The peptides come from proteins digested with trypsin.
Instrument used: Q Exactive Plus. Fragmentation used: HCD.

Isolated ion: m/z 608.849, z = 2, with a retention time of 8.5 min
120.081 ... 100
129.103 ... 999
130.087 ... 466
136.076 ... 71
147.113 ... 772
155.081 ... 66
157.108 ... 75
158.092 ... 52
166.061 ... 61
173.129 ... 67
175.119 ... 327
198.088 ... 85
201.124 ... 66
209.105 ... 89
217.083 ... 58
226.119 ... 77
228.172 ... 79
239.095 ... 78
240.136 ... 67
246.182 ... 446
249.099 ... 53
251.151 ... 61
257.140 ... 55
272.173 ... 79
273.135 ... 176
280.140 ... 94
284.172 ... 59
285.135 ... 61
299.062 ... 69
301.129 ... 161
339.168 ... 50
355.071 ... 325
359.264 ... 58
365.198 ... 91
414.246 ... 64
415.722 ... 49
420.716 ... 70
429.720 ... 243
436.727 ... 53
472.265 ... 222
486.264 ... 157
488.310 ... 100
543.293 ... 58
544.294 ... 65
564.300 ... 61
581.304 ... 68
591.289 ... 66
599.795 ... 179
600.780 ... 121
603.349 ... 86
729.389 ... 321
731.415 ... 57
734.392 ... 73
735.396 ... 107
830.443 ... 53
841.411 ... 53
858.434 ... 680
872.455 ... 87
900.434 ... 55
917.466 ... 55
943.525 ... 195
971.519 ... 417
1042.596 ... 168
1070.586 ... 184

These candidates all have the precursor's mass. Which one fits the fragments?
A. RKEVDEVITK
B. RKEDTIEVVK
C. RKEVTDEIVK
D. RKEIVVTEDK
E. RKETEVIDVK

C; RKEVTDEIVK. Matched b and y ions stand at 3 for A, 8 for B, 12 for C, 4 for D and 6 for E.

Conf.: very strong
Ion assignments: 147.113 y1, 246.182 y2, 359.264 y3, 488.310 y4, 414.246 b3, 729.389 b6, 365.198 b6(2+), 858.434 b7, 429.720 b7(2+), 971.519 b8, 486.264 b8(2+), 1070.586 b9, 129.103 y1-18, 130.087 y1-17, 228.172 y2-18, 841.411 b7-17, 420.716 b7-18(2+), 830.443 a7, 943.525 a8, 1042.596 a9, 173.129 int(VT-28), 201.124 int(VT), 217.083 int(TD)